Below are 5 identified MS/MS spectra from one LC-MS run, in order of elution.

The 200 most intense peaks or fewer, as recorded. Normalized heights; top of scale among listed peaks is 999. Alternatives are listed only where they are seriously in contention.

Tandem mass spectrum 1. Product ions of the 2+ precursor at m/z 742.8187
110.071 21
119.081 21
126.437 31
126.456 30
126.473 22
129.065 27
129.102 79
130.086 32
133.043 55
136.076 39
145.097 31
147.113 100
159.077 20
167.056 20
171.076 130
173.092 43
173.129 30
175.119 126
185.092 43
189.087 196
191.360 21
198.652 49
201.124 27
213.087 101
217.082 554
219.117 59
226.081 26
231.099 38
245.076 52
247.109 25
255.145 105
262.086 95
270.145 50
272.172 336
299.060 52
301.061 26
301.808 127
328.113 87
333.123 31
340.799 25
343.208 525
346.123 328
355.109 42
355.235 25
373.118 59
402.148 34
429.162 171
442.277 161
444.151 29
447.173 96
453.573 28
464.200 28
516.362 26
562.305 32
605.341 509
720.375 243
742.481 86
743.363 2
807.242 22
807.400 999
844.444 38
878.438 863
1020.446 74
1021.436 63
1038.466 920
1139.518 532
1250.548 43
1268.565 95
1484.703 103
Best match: TDETC(+57.02)ASDYVAPR
Chance of being right: 0.99
Modified residues: carbamidomethylation on C5; Theoretical neutral mass: 1483.6249 Da; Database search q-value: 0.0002
Annotation: 133.043 = imm. C(cam), 136.076 = imm. Y, 159.077 = internal AS, 175.119 = y1, 189.087 = a2, 213.087 = internal ET-18, 217.082 = b2, 231.099 = internal ET, 245.076 = internal DE, 255.145 = y2-17, 262.086 = internal TC(+57.02), 272.172 = y2, 328.113 = b3-18, 333.123 = internal TC(+57.02)A, 343.208 = y3, 346.123 = b3, 429.162 = b4-18, 442.277 = y4, 447.173 = b4, 605.341 = y5, 720.375 = y6, 807.400 = y7, 878.438 = y8, 1020.446 = y9-18, 1021.436 = y9-17, 1038.466 = y9, 1139.518 = y10, 1250.548 = y11-18, 1268.565 = y11

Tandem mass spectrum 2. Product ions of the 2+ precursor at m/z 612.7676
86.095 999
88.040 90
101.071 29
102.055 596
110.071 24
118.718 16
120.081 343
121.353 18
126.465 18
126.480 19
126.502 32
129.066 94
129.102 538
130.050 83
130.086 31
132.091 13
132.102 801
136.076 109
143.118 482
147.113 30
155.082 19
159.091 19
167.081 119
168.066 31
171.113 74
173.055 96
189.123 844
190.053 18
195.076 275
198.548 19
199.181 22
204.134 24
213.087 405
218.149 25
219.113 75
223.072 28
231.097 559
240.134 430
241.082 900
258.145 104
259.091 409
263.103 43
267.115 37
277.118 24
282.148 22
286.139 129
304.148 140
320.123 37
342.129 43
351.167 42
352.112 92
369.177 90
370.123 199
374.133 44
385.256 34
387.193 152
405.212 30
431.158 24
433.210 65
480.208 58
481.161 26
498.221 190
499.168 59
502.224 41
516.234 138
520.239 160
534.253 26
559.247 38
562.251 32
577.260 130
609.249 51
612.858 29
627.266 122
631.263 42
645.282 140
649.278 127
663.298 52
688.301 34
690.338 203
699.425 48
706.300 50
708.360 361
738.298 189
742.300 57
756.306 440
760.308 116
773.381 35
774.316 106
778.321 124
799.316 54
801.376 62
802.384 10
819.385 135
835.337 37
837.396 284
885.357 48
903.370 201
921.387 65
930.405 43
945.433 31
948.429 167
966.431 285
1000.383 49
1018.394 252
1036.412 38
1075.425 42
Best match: EEEEKEFDGL
Chance of being right: 0.99
Modified residues: none; Theoretical neutral mass: 1223.5194 Da; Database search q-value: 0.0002
Annotation: 86.095 = imm. L/I, 88.040 = imm. D, 102.055 = a1, 120.081 = imm. F, 132.102 = y1, 171.113 = y2-18, 173.055 = internal DG, 189.123 = y2, 231.097 = a2, 240.134 = internal EK-18, 241.082 = b2-18, 258.145 = internal EK, 259.091 = b2, 263.103 = internal FD, 277.118 = internal EF, 286.139 = y3-18, 304.148 = y3, 320.123 = internal FDG, 370.123 = b3-18, 405.212 = internal KEF, 433.210 = y4-18, 499.168 = b4-18, 520.239 = internal KEFD, 534.253 = internal EKEF, 562.251 = y5-18, 627.266 = b5-18, 645.282 = b5, 690.338 = y6-18, 708.360 = y6, 756.306 = b6-18, 774.316 = b6, 819.385 = y7-18, 837.396 = y7, 903.370 = b7-18, 921.387 = b7, 948.429 = y8-18, 966.431 = y8, 1018.394 = b8-18, 1036.412 = b8, 1075.425 = b9-18

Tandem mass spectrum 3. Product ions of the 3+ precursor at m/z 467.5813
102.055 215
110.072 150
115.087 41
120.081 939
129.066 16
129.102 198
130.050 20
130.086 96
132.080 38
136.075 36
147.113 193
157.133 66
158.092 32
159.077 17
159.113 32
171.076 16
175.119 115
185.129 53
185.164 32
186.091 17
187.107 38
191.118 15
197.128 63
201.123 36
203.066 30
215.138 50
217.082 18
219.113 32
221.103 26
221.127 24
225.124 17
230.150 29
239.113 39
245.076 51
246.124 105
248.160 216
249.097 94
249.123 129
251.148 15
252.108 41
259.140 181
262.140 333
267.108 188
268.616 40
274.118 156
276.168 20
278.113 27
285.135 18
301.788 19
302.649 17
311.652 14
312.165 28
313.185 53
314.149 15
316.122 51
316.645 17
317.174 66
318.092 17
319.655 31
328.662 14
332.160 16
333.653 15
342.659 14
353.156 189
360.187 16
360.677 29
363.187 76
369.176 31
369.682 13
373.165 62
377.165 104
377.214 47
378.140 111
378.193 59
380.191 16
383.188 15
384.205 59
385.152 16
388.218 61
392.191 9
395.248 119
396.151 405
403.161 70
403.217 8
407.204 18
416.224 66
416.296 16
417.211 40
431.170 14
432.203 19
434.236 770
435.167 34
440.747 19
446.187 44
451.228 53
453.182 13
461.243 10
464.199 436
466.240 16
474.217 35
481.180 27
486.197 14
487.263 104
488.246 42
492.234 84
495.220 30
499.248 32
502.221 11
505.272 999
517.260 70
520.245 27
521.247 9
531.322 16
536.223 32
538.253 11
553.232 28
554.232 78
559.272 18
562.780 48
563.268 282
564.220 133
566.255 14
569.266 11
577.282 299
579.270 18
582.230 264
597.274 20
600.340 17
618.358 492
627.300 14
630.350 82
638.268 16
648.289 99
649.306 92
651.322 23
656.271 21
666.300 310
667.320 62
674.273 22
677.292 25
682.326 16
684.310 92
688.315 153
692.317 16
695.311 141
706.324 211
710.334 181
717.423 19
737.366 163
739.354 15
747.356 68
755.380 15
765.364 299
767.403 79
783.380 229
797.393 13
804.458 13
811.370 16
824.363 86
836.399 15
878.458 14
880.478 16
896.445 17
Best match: GGHTPFSVLAGTTR
Chance of being right: 0.99
Modified residues: none; Theoretical neutral mass: 1399.7208 Da; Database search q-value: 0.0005
Annotation: 110.072 = imm. H, 120.081 = imm. F, 129.066 = internal AG, 157.133 = internal LA-28, 158.092 = y1-17, 159.077 = internal GT, 159.113 = internal SV-28, 175.119 = y1, 185.129 = internal LA, 187.107 = internal SV, 221.103 = internal HT-18, 239.113 = internal HT, 252.108 = b3, 259.140 = y2-17, 276.168 = y2, 314.149 = internal PFS-18, 332.160 = internal PFS, 333.653 = b7-18^2, 342.659 = b7^2, 353.156 = b4, 360.187 = y3-17, 377.214 = y3, 383.188 = b8-18^2, 392.191 = b8^2, 416.224 = y4-18, 417.211 = y4-17, 432.203 = b5-18, 434.236 = y4, 487.263 = y5-18, 488.246 = y5-17, 505.272 = y5, 579.270 = b6-18, 597.274 = b6, 600.340 = y6-18, 618.358 = y6, 666.300 = b7-18, 684.310 = b7, 717.423 = y7, 755.380 = a8, 765.364 = b8-18, 783.380 = b8, 804.458 = y8, 878.458 = b9-18

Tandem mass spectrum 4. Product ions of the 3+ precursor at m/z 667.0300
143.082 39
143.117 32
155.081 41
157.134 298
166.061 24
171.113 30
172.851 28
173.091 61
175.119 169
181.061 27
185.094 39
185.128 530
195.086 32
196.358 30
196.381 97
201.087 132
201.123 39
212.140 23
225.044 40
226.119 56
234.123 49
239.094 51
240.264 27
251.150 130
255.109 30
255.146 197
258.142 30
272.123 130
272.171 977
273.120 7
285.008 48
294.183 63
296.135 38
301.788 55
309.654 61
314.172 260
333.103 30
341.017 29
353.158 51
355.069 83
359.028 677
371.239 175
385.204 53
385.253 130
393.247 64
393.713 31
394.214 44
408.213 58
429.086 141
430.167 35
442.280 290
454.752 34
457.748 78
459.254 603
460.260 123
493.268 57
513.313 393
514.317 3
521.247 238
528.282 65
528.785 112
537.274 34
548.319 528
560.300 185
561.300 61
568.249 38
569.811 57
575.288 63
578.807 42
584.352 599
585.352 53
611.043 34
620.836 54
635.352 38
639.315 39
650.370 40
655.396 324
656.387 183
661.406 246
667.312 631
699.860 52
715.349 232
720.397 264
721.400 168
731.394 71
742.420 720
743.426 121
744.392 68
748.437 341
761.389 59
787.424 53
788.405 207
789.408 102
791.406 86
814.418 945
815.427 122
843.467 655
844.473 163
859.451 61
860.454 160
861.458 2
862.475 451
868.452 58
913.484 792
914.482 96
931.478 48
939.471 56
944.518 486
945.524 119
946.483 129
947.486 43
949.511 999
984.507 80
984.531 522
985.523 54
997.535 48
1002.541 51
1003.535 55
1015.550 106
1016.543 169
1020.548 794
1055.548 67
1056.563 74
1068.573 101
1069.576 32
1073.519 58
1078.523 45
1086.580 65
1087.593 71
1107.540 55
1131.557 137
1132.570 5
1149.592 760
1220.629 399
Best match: ASHGPAPPVVAATTSAAAAVPR
Chance of being right: 0.99
Modified residues: none; Theoretical neutral mass: 1998.0647 Da; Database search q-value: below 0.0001
Annotation: 143.082 = internal AA, 143.117 = internal VA-28, 155.081 = internal GP, 171.113 = internal VA, 173.091 = internal AT, 175.119 = y1, 195.086 = internal HG, 226.119 = internal GPA, 255.146 = y2-17, 272.171 = y2, 294.183 = internal PPV, 296.135 = b3, 309.654 = b7^2, 353.158 = b4, 371.239 = y3, 393.247 = internal PPVV, 442.280 = y4, 513.313 = y5, 514.317 = y5 M+1, 521.247 = b6, 528.282 = b12^2, 569.811 = b13-18^2, 578.807 = b13^2, 584.352 = y6, 585.352 = y6 M+1, 655.396 = y7, 715.349 = b8, 731.394 = y16-17^2, 742.420 = y8, 743.426 = y8 M+1, 814.418 = b9, 815.427 = b9 M+1, 843.467 = y9, 844.473 = y9 M+1, 913.484 = b10, 914.482 = b10 M+1, 944.518 = y10, 945.524 = y10 M+1, 984.531 = b11, 997.535 = y11-18, 1015.550 = y11, 1055.548 = b12, 1068.573 = y12-18, 1069.576 = y12-18 M+1, 1086.580 = y12

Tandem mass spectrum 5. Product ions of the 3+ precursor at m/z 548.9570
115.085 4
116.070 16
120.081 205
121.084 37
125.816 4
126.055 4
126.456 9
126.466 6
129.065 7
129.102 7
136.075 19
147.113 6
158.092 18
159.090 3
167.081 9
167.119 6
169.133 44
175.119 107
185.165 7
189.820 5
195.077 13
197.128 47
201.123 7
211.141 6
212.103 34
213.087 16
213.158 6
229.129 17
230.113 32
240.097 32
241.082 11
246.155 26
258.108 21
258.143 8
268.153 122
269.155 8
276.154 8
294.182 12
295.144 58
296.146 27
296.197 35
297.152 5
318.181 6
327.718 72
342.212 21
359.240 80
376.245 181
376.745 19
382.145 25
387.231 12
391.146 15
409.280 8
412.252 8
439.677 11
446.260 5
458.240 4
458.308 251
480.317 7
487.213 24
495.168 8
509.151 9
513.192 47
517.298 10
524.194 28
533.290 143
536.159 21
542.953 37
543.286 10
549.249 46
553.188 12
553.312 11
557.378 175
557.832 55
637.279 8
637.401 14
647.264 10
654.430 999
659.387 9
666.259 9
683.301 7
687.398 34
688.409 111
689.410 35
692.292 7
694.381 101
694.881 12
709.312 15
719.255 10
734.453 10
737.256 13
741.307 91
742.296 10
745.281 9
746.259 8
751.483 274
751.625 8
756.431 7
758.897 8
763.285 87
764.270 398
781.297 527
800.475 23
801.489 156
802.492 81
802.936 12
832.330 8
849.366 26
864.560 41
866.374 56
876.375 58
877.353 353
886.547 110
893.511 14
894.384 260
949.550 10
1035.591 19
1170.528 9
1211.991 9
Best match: QEGTDLDLPPVVLAR, carrying a sodium ion in place of a proton (+21.982 Da) at an undetermined site
Chance of being right: 0.90
Annotation: 158.092 = y1-17, 169.133 = internal PV-28, 175.119 = y1, 185.165 = internal VL-28, 197.128 = internal PV, 213.158 = internal VL, 229.129 = y2-17, 230.113 = a2, 240.097 = b2-18, 241.082 = b2-17, 246.155 = y2, 258.108 = b2, 294.182 = internal PPV, 296.197 = internal PVV, 327.718 = y6^2, 342.212 = y3-17, 359.240 = y3, 376.245 = y7^2, 376.745 = y7^2 M+1, 409.280 = internal PVVL, 458.308 = y4, 480.317 = internal PVVLA, 536.159 = b5-17, 542.953 = p-18^3, 543.286 = p-18^3 M+1, 553.188 = b5, 557.378 = y5, 637.401 = y6-17, 654.430 = y6, 694.381 = y13^2, 694.881 = y13^2 M+1, 734.453 = y7-17, 751.483 = y7, 758.897 = y14^2, 763.285 = b7-18, 764.270 = b7-17, 781.297 = b7, 864.560 = y8, 876.375 = b8-18, 877.353 = b8-17, 894.384 = b8, 1170.528 = b11-17

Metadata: The sample was sourced from Sordaria macrospora. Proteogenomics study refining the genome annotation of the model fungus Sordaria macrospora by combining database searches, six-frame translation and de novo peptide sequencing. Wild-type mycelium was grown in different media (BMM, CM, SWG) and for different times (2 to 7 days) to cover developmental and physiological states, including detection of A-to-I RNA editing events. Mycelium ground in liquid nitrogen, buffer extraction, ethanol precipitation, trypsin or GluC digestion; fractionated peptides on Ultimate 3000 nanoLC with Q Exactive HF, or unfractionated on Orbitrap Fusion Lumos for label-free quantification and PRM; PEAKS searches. Sample details: strain: R19027 (wild type); genotype: wild type; genome: PRJNA391581; material: mycelium; time: 7 days; medium: BMM liquid medium; method: trypsin digestion, pH 8. Digestion enzyme: trypsin.